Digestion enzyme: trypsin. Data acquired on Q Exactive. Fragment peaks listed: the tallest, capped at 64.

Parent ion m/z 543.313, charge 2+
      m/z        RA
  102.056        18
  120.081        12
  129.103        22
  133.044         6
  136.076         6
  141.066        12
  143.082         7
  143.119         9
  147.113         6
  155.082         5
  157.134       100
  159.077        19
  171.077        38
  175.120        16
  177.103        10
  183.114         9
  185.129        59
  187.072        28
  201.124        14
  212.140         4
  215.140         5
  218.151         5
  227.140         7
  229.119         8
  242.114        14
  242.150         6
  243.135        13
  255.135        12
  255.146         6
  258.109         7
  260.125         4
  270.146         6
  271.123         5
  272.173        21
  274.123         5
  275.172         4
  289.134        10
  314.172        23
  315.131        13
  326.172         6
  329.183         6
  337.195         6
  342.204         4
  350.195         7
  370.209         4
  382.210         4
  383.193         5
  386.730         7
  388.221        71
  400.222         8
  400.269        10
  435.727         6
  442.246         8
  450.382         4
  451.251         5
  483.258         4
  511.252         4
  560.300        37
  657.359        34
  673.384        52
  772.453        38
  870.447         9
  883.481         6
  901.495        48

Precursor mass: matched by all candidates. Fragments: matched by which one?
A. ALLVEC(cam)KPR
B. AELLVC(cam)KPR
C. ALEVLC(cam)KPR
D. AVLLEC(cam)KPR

C. How many b and y ions match? 7 for A, 7 for B, 12 for C and 4 for D.

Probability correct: 99%
Identified fragments: immonium E 102.056; immonium C(cam) 133.044; a2 157.134; y1 175.120; b2 185.129; int(EV-CO) 201.124; int(LE-CO) 215.140; int(EV) 229.119; int(LE) 243.135; y2-NH3 255.146; y2 272.173; int(LC(cam)) 274.123; int(C(cam)K) 289.134; b3 314.172; y5++ 337.195; int(LEV) 342.204; y6++ 386.730; y3 400.269; y7-H2O++ 442.246; y7++ 451.251; y4 560.300; y5 673.384; y6 772.453; y7-H2O 883.481; y7 901.495